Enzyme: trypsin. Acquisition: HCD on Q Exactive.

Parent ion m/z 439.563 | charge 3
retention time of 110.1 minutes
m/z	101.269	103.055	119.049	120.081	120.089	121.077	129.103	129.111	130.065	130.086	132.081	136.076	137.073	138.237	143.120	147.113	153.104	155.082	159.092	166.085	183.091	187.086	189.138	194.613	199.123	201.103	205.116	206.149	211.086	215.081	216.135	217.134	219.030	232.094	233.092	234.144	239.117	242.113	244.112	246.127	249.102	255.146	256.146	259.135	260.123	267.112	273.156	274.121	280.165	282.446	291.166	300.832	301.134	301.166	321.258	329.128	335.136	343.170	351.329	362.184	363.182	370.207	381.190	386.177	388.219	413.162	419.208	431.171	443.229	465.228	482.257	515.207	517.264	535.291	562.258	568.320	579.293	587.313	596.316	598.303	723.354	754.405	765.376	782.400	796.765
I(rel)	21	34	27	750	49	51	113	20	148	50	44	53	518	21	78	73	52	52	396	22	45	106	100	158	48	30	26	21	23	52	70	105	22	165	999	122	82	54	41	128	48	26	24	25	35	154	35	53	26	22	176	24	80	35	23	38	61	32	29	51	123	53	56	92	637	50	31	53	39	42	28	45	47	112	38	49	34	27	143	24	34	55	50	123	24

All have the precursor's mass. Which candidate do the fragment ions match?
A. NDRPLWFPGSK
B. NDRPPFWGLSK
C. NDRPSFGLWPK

A
The b and y ion matches total 9 for A, 3 for B and 2 for C.

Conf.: almost certain
Assigned peaks: y1 at 147.113 | y2 at 234.144 | y3 at 291.166 | y4 at 388.219 | y4^2+ at 194.613 | y5 at 535.291 | b3 at 386.177 | b5 at 596.316 | b6 at 782.400 | y1-H2O at 129.103 | y1-NH3 at 130.086 | y2-H2O at 216.135 | y3-H2O at 273.156 | y4-H2O at 370.207 | b5-NH3 at 579.293 | b6-NH3 at 765.376 | a5 at 568.320 | a6 at 754.405 | int(PGS) at 242.113 | Imm-F at 120.081 | Imm-W at 159.092